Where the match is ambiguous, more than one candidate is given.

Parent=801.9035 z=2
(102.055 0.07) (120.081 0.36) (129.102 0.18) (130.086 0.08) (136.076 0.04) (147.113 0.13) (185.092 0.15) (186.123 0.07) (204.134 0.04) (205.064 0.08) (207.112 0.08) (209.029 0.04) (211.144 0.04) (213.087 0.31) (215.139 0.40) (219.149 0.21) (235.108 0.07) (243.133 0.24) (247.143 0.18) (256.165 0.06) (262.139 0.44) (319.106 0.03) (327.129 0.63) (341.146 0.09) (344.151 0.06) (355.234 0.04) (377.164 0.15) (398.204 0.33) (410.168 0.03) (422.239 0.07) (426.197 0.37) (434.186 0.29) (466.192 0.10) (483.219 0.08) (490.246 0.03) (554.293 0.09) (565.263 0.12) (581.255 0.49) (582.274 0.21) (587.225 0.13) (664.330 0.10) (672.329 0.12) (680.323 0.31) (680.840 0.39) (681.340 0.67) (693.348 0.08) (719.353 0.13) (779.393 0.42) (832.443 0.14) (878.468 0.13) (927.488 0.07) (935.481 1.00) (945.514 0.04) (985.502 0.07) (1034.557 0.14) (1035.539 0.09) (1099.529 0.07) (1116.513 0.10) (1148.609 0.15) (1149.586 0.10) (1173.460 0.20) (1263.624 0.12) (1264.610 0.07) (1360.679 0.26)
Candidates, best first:
#1 LEPDNVGVVVFGN(+0.98)DK (near certain, 99%)
Elemental formula: C71H111N17O25; Theoretical neutral mass: 1601.7937 Da; Error: -0.8 ppm; Share of listed intensity explained: 68%; Protein match: ATP synthase F(1) complex subunit alpha, mitochondrial (ATP5F1A, P25705); Position in protein: 109-123; Organism: Homo sapiens; Measured neutral mass: 1601.792 Da
Matched peaks: 102.06: imm. E; 120.08: imm. F; 129.10: y1-18; 130.09: y1-17; 147.11: y1; 185.09: int(PD-28); 213.09: int(PD); 215.14: a2; 219.15: int(VF-28); 243.13: b2; 247.14: int(VF); 256.17: int(VGV); 262.14: y2; 327.13: int(PDN); 355.23: int(VGVV); 377.16: y3; 426.20: int(PDNV); 434.19: y4; 483.22: int(PDNVG); 581.26: y5; 672.33: y13-17^2+; 680.32: y6; 680.84: y13^2+; 779.39: y7; 878.47: y8; 935.48: y9; 1034.56: y10; 1148.61: y11; 1263.62: y12; 1360.68: y13

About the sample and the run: Sample organism: Homo sapiens. The peptide ions were fragmented by HCD.